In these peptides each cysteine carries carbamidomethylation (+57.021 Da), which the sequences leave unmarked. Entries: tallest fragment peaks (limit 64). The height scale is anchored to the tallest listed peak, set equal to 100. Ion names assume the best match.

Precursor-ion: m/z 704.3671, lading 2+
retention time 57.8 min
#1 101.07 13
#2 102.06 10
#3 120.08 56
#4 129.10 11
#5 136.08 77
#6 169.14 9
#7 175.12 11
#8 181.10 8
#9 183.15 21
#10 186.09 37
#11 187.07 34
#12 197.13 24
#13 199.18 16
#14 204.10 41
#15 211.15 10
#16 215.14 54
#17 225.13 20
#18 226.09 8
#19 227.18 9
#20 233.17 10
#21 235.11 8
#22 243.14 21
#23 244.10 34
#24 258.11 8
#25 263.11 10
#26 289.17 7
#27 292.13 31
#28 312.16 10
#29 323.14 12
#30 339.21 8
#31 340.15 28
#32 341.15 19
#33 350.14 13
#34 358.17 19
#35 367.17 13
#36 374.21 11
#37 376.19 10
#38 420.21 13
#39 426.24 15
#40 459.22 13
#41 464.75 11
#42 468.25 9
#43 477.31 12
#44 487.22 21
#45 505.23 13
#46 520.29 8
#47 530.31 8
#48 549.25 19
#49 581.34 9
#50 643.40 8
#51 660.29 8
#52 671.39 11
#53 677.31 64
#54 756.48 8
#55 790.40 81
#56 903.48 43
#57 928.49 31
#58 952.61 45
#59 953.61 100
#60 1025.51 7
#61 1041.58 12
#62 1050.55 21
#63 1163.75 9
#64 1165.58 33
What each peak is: 175.12 = y1 +R, 289.17 = y2 +N, 420.21 = y3 +M, 549.25 = y4 +E, 677.31 = y5 +Q, 790.40 = y6 +I, 903.48 = y7 +L, 1050.55 = y8 +F, 1165.58 = y9 +D, 243.14 = b2 +EL, 358.17 = b3 +D, 505.23 = b4 +F, 660.29 = y5-NH3, 225.13 = b2-H2O, 340.15 = b3-H2O, 487.22 = b4-H2O, 102.06 = a1, 215.14 = a2, 376.19 = internal LDF, 101.07 = Q immonium, 120.08 = F immonium
Peptide: ELDFLIQEMNR, 90%
Mods: none
Formula: C61H98N16O20S
Calculated mass: 1406.6864 Da
Share of listed intensity explained: 41%
Order taken from the database: E1-L2
Probably co-isolated: ENPLPVILAGVQR, 2+, precursor 703.42. Ions: 244.10 = b2, 341.15 = b3, 530.31 = y5, 643.40 = y6, 756.48 = y7, 952.61 = y9

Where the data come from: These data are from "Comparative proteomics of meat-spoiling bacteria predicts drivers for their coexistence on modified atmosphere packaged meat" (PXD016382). Conditions of this sample: material: bacterial cells; medium: meat simulation medium; time: exponential growth phase. The peptides result from digestion with trypsin. Mass spectrometer Q Exactive HF-X, fragmentation HCD.